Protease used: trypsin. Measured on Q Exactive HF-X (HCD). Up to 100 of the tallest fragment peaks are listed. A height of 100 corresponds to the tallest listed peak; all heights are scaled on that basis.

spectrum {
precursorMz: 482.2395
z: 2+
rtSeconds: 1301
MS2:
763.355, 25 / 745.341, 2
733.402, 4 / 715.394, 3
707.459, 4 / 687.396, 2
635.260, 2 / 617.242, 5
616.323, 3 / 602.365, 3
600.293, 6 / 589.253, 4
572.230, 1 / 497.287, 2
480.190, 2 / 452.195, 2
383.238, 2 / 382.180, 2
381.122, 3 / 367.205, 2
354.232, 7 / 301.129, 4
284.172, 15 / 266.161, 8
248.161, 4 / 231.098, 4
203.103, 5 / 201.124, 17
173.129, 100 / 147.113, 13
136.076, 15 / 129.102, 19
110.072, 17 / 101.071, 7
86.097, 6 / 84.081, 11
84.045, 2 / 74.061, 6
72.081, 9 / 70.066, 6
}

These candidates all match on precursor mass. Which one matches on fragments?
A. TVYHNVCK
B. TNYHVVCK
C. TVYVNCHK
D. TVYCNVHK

TVYCNVHK, option D.

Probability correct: 99%
Assignments:
m/z 147.113: y1
m/z 284.172: y2
m/z 383.238: y3
m/z 497.287: y4
m/z 600.293: y5
m/z 763.355: y6
m/z 382.180: y6^2
m/z 201.124: b2
m/z 129.102: y1-H2O
m/z 266.161: y2-H2O
m/z 74.061: a1
m/z 173.129: a2
m/z 381.122: int YCN
m/z 480.190: int VYCN
m/z 72.081: immonium V
m/z 84.081: immonium K-NH3
m/z 110.072: immonium H
m/z 136.076: immonium Y